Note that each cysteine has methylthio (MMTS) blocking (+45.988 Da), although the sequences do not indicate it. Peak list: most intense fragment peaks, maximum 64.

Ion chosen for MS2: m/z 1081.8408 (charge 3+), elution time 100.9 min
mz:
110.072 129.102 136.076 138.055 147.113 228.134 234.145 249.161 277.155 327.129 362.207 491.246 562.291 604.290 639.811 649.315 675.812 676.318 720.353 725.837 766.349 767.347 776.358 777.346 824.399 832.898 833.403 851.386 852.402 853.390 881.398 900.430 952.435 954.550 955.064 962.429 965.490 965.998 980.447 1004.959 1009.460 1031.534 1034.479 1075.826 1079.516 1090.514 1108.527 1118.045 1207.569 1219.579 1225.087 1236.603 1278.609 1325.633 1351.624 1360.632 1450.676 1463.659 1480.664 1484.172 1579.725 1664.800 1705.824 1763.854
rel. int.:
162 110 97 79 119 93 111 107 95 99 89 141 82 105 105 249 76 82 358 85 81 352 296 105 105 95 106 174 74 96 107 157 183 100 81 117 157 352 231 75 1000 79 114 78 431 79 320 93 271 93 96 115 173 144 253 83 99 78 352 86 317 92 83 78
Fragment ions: 110.072 (immonium H) | 129.102 (y1-H2O) | 147.113 (y1) | 228.134 (int VQ) | 234.145 (y2) | 362.207 (y3) | 491.246 (y4) | 562.291 (y5) | 604.290 (b12²⁺) | 639.811 (b13²⁺) | 649.315 (y6) | 676.318 (y13²⁺) | 720.353 (y7) | 725.837 (b15²⁺) | 766.349 (b8) | 767.347 (b16-H2O²⁺) | 776.358 (b16²⁺) | 824.399 (b17-NH3²⁺) | 832.898 (b17²⁺) | 833.403 (b17²⁺ isotope) | 851.386 (y8) | 952.435 (y9) | 962.429 (b10-H2O) | 980.447 (b10) | 1009.460 (y10) | 1075.826 (parent-H2O³⁺) | 1079.516 (b11) | 1090.514 (y11-H2O) | 1108.527 (y11) | 1118.045 (b22²⁺) | 1207.569 (b12) | 1219.579 (y12-NH3) | 1236.603 (y12) | 1278.609 (b13) | 1351.624 (y13) | 1360.632 (y26²⁺) | 1450.676 (b15) | 1463.659 (y14-NH3) | 1480.664 (y14) | 1579.725 (y15) | 1664.800 (b17) | 1763.854 (b18)
Putative peptide: GTGGNHLEDVVQAGDTIVEDQVGTMASAEQSK (secure)
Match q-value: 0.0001 | Observed mass: 3242.501 Da

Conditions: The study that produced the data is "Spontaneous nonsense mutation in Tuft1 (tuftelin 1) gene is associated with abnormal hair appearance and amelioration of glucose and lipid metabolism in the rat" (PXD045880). The specimen is from Rattus norvegicus. Sample conditions: strain: BXH6 recombinant inbred; material: liver; genotype: Tuft1 nonsense mutant. Proteins were cut into peptides with trypsin. The instrument in this experiment was Orbitrap Exploris 480; ions were fragmented by HCD.